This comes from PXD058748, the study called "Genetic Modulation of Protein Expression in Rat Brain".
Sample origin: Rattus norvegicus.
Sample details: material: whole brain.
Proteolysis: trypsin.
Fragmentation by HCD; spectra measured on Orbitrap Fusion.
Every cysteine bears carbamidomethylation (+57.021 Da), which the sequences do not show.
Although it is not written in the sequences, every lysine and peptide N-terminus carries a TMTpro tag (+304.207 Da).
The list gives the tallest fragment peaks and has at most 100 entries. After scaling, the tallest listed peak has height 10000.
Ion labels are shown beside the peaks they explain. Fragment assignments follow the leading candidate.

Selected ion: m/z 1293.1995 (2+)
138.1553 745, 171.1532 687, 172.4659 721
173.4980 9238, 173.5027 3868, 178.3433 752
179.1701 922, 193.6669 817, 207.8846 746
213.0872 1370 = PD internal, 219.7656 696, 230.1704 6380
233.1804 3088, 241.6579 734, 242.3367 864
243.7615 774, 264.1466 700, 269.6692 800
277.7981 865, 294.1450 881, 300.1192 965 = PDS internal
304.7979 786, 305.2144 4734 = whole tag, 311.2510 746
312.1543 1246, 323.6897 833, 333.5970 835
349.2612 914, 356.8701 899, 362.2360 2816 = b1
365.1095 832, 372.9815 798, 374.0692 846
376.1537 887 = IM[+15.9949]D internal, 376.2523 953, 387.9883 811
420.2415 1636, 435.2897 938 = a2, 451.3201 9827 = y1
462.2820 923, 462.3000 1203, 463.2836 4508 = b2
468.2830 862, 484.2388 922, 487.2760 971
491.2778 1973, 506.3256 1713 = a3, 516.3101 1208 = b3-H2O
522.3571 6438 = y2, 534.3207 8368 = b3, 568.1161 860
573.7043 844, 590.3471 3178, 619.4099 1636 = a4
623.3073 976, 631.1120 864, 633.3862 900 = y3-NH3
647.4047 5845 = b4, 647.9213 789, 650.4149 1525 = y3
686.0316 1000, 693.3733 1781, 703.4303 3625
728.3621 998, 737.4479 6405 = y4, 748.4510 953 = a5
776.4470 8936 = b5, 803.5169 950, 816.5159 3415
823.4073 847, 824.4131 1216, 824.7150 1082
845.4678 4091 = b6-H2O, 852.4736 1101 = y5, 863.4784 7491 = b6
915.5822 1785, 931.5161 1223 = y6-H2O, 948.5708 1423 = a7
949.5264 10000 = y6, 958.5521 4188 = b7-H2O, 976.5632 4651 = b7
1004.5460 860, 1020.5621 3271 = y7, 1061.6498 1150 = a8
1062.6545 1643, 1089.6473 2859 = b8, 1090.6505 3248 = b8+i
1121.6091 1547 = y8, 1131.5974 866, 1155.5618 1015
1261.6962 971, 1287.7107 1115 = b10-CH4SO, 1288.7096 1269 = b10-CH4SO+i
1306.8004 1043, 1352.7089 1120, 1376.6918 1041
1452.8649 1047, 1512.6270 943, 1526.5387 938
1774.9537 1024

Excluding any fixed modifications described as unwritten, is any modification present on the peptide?
Yes, this peptide carries oxidation on M9.

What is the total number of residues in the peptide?
Length: 19 residues.

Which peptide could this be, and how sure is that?
GTALESLIM[+15.9949]DITAPDSQAK
Probability: 0.99